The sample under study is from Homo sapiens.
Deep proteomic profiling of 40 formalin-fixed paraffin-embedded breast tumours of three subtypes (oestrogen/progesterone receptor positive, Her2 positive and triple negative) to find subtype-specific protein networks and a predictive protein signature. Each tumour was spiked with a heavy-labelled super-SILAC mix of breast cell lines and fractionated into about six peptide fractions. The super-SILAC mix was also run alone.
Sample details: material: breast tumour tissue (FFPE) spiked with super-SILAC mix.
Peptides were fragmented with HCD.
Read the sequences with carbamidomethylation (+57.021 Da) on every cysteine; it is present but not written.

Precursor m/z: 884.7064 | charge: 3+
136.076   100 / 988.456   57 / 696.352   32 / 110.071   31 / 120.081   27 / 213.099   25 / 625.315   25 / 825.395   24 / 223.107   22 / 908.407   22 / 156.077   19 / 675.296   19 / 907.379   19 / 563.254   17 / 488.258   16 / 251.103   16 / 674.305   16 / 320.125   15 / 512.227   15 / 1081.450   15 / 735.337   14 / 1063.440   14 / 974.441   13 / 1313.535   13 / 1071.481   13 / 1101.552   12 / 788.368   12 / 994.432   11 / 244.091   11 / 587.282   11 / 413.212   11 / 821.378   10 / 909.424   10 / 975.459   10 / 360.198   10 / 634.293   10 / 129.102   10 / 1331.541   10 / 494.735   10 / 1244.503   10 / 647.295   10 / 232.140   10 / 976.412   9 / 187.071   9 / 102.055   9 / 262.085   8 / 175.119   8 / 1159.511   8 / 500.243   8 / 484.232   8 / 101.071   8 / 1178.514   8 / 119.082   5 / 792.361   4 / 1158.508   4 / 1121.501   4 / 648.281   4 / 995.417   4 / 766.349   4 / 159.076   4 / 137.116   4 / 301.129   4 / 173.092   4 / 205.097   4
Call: RGSFDATGN(deam)SSYSYSYSFSSSSIGH 99%
Chemical formula: C114H158N30O44
Precursor error: -2.8 ppm
Bonds covered: 19 of 24
Taxon: Homo sapiens
Neutral mass: 2651.097 Da
Identified fragments: Imm-H at 110.071; Imm-F at 120.081; Imm-Y at 136.076; y1 at 156.077; internal-TG at 159.076; internal-AT at 173.092; internal-DA at 187.071; y2 at 213.099; internal-SY-CO at 223.107; internal-SY at 251.103; y4 at 413.212; y5 at 500.243; b5 at 563.254; y6 at 587.282; b6 at 634.293; y7 at 674.305; b7 at 735.337; b8 at 792.361; y8 at 821.378; b9 at 907.379; y9 at 908.407; b10-H2O at 976.412; b10 at 994.432; b11-H2O at 1063.440; y10 at 1071.481; b11 at 1081.450; y11 at 1158.508; b12 at 1244.503; b13-H2O at 1313.535; b13 at 1331.541
Further peaks fit a co-eluting peptide: TCLHYLGEFGEDQIYEAHQQGR, charge 3, m/z 884.40; its peaks: y1 at 175.119; y2 at 232.140; b2 at 262.085; y3 at 360.198; y4 at 488.258; b4 at 512.227; y5 at 625.315; y6 at 696.352; b6 at 788.368; y7 at 825.395; b8 at 974.441; y8 at 988.456; b9 at 1121.501